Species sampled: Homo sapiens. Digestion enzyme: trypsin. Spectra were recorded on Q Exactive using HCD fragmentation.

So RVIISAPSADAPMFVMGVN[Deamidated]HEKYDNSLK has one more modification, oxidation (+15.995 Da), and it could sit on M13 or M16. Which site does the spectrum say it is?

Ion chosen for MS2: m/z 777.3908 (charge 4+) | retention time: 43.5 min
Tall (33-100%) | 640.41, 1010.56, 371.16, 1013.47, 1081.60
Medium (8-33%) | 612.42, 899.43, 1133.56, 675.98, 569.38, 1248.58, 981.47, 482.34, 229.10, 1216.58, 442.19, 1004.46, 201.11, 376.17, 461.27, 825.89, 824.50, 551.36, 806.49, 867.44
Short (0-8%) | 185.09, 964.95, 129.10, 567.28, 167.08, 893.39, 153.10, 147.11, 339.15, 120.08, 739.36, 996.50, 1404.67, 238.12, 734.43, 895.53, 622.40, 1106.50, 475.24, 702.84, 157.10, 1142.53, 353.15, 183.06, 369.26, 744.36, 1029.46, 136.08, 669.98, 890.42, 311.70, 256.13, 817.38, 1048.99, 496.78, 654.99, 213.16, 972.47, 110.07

The site of modification is M16; the peptide is RVIISAPSADAPMFVM[Oxidation]GVN[Deamidated]HEKYDNSLK. The assignment to M16 agrees with y14++ at 825.89 and y15++ at 899.43, while the assignment to M13 does not.

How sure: 98%
Peak assignments: {"110.07": "immonium H", "120.08": "b2-NH3++", "129.10": "y1-H2O", "136.08": "immonium Y", "147.11": "y1", "157.10": "internal GV", "167.08": "internal PS-H2O", "185.09": "internal PS", "201.11": "internal PM-CO", "213.16": "internal VI", "229.10": "internal PM", "238.12": "internal SAP-H2O", "256.13": "internal SAP", "311.70": "b6-H2O++", "369.26": "b3", "371.16": "internal PSAD", "376.17": "internal PMF", "442.19": "internal PSADA", "461.27": "y4", "475.24": "internal PMFV", "482.34": "b4", "496.78": "b10-H2O++", "551.36": "b5-H2O", "567.28": "y9++", "569.38": "b5", "612.42": "a6", "622.40": "b6-H2O", "640.41": "b6", "675.98": "y17+++", "702.84": "y12++", "739.36": "y6", "806.49": "b8-H2O", "817.38": "y14-NH3++", "824.50": "b8", "825.89": "y14++", "890.42": "y15-H2O++", "895.53": "b9", "899.43": "y15++", "964.95": "y16++", "981.47": "y17-CH4SO++", "996.50": "y8", "1004.46": "y17-H2O++", "1010.56": "b10", "1013.47": "y17++", "1048.99": "y18++", "1081.60": "b11", "1106.50": "y19++", "1133.56": "y9", "1248.58": "y10", "1404.67": "y12"}